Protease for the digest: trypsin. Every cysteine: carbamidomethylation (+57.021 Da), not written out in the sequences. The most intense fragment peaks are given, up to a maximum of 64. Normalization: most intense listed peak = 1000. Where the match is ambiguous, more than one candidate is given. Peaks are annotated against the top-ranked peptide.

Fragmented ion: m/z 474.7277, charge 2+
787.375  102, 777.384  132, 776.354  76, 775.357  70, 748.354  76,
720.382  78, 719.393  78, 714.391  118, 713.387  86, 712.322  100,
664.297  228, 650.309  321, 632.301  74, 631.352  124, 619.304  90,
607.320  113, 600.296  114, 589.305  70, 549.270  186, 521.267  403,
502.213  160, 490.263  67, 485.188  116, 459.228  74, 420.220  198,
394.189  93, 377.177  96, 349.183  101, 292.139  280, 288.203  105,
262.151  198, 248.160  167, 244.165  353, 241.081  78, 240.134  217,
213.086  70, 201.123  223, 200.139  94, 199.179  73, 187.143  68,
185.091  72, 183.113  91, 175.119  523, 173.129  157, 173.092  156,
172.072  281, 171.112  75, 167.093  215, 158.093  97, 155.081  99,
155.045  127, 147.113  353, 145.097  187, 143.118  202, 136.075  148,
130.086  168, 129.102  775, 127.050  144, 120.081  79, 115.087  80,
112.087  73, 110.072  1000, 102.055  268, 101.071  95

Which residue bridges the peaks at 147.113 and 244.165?
The gap amounts to 97.052; the matching residue is proline (P) at residue mass 97.053.

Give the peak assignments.
129.102	y1-H2O
130.086	y1-NH3
147.113	y1
155.045	b2-NH3
172.072	b2
244.165	y2
549.270	y5
600.296	y6-CH4SO
664.297	y6
713.387	y7-CH4SO
777.384	y7

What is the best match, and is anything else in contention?
GNLDM[Oxidation]SAPK
Certainty: 99%
Other contenders: -

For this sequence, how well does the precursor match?
We calculate m/z 474.7264, so the error is +2.8 ppm.